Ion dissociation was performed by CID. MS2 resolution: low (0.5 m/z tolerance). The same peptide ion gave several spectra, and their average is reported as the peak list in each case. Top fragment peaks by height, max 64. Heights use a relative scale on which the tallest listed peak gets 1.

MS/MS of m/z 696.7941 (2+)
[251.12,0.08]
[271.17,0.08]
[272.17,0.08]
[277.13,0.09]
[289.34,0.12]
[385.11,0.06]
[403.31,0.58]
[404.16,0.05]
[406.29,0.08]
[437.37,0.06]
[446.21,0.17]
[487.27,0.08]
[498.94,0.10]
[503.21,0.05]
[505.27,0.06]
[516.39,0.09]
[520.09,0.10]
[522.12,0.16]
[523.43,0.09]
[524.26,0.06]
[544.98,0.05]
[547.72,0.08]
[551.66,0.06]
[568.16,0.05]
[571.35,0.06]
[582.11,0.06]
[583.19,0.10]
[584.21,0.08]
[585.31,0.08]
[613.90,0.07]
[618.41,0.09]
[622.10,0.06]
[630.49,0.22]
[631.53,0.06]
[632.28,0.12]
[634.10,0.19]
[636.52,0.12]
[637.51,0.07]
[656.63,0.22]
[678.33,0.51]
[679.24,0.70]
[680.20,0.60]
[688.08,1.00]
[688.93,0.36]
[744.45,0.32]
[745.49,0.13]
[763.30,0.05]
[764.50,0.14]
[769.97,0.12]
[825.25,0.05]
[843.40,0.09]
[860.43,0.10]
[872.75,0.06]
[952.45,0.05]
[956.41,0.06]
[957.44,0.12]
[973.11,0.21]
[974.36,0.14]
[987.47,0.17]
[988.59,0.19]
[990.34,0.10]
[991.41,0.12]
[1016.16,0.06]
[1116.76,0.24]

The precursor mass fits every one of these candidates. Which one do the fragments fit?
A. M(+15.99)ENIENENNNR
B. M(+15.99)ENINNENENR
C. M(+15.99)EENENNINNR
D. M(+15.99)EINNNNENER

Answer: C
Matching b and y ions: 5 for A, 4 for B, 13 for C and 4 for D.

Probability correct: 99%
Fragment annotation: y2-H2O = 271.17; b2 = 277.13; y2 = 289.34; y3 = 403.31; y3 iso1 = 404.16; b3 = 406.29; y7²⁺ = 437.37; b4-NH3 = 503.21; y4 = 516.39; b4 = 520.09; y5 = 630.49; y5 iso1 = 631.53; b5-NH3 = 632.28; prec-H2O²⁺ = 688.08; y6 = 744.45; y6 iso1 = 745.49; b6 = 763.30; b7-NH3 = 860.43; y8 = 987.47; b8 = 990.34; y9 = 1116.76